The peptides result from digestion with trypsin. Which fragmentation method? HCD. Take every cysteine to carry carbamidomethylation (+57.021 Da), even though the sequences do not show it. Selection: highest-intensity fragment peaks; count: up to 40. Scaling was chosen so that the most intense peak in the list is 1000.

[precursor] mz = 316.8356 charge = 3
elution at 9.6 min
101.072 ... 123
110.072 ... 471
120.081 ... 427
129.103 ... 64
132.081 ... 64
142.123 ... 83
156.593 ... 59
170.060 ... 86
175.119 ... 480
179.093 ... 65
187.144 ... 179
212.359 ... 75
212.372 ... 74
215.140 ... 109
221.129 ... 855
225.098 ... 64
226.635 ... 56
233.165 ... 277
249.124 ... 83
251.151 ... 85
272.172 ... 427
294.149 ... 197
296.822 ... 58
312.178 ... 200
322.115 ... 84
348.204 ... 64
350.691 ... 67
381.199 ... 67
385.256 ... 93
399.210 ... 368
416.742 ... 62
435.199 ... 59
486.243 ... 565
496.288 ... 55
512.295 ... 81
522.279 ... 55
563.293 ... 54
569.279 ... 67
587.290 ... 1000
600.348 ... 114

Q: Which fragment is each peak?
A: 175.119 [y1], 312.178 [y2], 156.593 [y2 2+], 399.210 [y3], 486.243 [y4], 587.290 [y5], 294.149 [y5 2+], 350.691 [y6 2+], 249.124 [b2], 381.199 [y3-H2O], 569.279 [y5-H2O], 221.129 [a2], 187.144 [internal IT-CO], 215.140 [internal IT], 225.098 [internal SH], 110.072 [immonium H], 120.081 [immonium F]

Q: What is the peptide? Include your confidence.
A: TFITSSHR
Estimated probability: 99%

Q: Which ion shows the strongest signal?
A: The signal at m/z 587.290 is annotated y5: the last 5 residues (TSSHR), charge 1+.